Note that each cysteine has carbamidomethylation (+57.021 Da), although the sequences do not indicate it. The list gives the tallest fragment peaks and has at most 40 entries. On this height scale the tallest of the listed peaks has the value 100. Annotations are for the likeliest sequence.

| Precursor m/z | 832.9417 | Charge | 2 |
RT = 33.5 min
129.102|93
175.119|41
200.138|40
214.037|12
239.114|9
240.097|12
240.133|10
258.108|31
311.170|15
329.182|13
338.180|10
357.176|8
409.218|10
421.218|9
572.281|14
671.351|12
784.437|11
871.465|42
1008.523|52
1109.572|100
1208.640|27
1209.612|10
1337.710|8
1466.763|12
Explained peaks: y1+ 175.119, y2+ 338.180, y3+ 409.218, y4+ 572.281, y5+ 671.351, y6+ 784.437, y7+ 871.465, y8+ 1008.523, y9+ 1109.572, y10+ 1208.640, b2+ 200.138, b3+ 329.182, b3-H2O+ 311.170, int(TH) 239.114, int(EQ-H2O) 240.097, int(EQ) 258.108, int(EQV) 357.176
Peptide call: AKEQVTHSLVYAYR
Assignment confidence: very high, 99%
Formula: C75H117N21O22
Precursor error: +0.4 ppm
Explained intensity: 75%
Backbone bonds with an ion: 12 of 13
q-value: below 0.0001

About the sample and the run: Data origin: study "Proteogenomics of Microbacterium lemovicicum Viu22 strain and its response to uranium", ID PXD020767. The material is from Microbacterium sp. LEw-1055. Recorded for this sample: strain: Viu22. Proteolysis: trypsin. Mass spectrometer used: Q Exactive HF.